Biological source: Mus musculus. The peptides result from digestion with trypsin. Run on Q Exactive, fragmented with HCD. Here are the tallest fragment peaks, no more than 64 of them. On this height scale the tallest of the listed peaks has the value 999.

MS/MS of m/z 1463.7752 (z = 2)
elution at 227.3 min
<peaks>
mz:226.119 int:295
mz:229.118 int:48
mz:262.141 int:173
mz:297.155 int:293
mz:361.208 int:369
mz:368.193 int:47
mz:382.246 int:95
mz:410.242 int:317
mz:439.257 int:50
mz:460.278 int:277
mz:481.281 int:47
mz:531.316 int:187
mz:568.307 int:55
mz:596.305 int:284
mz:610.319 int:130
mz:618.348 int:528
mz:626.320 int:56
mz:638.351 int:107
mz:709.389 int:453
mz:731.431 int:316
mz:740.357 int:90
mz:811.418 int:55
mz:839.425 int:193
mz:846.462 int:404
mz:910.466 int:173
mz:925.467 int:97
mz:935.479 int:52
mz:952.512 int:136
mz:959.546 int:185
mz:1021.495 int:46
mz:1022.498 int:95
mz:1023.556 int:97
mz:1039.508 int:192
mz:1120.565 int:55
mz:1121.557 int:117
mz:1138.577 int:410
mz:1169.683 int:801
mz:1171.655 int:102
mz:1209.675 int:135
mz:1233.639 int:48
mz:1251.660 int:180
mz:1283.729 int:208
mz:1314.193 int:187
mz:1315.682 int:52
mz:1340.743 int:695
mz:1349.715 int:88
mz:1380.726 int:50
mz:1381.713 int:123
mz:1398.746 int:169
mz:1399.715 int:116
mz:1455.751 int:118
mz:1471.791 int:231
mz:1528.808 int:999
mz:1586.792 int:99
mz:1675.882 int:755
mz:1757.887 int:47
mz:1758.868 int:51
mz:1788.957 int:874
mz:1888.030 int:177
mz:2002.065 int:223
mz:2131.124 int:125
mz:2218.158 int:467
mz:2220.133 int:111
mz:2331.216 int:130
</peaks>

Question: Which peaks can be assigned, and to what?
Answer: y2 +DK = 262.141, y3 +V = 361.208, y4 +V = 460.278, y5 +A = 531.316, y6 +S = 618.348, y7 +I = 731.431, y8 +D = 846.462, y9 +L = 959.546, y11 +PL = 1169.683, y12 +N = 1283.729, y13 +G = 1340.743, y14 +M = 1471.791, y15 +G = 1528.808, y16 +F = 1675.882, y17 +L = 1788.957, y18 +V = 1888.030, y19 +N = 2002.065, y20 +E = 2131.124, y21 +S = 2218.158, y22 +L = 2331.216, y25^2 +PQA = 1314.193, y26^2 +A = 1349.715, b2 +VE = 229.118, b6 = 596.305, b7 +L = 709.389, b9 +SE = 925.467, b10 +N = 1039.508, b11 +V = 1138.577, b12 +L = 1251.660, b14 +FG = 1455.751, b15 +M = 1586.792, b10-H2O = 1021.495, b11-H2O = 1120.565, b11-NH3 = 1121.557, b12-H2O = 1233.639, b13-H2O = 1380.726, b13-NH3 = 1381.713, a6 = 568.307, internal-PQ = 226.119, internal-APQ = 297.155, internal-APQA = 368.193, internal-PQAL = 410.242, internal-PLLD = 439.257, internal-PQALSE = 626.320

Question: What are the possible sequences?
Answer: VEAPQALSENVLFGMGNPLLDISAVVDK, very likely

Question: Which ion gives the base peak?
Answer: The peak at m/z 1528.808 is assigned to y15, which represents the last 15 residues (GMGNPLLDISAVVDK), charge 1+.

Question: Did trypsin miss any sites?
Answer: It has none.

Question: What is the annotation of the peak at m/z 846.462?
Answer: m/z 846.462 = y8; the last 8 residues (DISAVVDK), charge 1+.

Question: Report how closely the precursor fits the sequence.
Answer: Expected m/z 1463.7652; deviation +6.9 ppm.